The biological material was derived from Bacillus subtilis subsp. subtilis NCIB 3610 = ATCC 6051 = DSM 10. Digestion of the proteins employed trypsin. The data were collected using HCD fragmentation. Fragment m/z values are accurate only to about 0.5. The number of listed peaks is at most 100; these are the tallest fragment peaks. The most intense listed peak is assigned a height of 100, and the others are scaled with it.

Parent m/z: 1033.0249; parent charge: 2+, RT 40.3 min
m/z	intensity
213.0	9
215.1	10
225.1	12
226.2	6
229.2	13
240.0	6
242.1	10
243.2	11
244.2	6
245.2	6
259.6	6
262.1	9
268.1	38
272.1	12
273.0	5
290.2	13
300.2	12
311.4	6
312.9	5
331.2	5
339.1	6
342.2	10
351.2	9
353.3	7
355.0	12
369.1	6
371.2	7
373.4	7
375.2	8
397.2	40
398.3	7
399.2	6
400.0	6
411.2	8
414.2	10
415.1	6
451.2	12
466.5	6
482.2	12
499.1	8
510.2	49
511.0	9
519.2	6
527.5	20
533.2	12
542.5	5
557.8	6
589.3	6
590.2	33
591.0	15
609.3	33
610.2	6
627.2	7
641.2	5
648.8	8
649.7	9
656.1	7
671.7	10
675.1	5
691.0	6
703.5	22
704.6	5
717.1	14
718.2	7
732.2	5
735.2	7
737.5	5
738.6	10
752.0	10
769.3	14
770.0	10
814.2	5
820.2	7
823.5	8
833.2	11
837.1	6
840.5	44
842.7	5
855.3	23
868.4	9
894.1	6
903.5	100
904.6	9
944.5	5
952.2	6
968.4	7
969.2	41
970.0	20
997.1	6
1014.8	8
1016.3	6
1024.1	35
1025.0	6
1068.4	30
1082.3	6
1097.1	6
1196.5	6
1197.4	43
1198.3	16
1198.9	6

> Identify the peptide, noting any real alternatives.
  KMPAVELVEVEHLGNEDR | near certain, 99%

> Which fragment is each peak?
242.1 -> b2-H2O; 272.1 -> y2-H2O; 290.2 -> y2; 339.1 -> b3-H2O; 411.2 -> b4-NH3; 499.1 -> a5 or b9^2; 510.2 -> b5-NH3; 511.0 -> b5-NH3 isotope; 533.2 -> y4; 590.2 -> y5; 591.0 -> y5 isotope; 648.8 -> y11^2; 656.1 -> b6; 703.5 -> y6; 704.6 -> y6 isotope; 738.6 -> b13^2; 769.3 -> b7; 770.0 -> y13^2; 840.5 -> y7; 868.4 -> b8; 903.5 -> y16^2; 969.2 -> y8 or y17^2; 1024.1 -> p-H2O^2; 1068.4 -> y9; 1197.4 -> y10; 1198.3 -> y10 isotope

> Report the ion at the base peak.
The peak at m/z 903.5 is the ion y16^2, which here means the last 16 residues (PAVELVEVEHLGNEDR), charge 2+.

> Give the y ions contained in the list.
y2, y4, y5, y6, y7, y9, y10, y11, y13 and y16.